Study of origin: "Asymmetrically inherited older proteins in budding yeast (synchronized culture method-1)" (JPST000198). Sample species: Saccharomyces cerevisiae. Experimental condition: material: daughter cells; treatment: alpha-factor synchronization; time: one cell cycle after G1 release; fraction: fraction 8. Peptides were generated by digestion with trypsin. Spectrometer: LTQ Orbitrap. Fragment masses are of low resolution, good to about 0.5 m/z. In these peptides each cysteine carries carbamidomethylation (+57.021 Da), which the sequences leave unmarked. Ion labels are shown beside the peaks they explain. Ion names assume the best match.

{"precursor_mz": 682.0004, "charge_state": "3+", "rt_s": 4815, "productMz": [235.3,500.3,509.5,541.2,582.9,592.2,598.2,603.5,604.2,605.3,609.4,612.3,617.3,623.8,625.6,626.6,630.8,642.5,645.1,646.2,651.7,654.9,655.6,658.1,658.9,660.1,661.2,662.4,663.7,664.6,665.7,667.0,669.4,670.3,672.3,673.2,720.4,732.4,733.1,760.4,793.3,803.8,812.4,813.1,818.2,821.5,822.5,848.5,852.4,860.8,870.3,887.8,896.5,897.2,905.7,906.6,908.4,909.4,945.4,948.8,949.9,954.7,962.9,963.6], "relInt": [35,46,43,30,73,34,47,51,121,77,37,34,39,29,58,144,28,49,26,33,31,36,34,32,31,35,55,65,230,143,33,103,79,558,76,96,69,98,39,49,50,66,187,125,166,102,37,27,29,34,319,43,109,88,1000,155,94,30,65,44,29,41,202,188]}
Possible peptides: no peptide assigned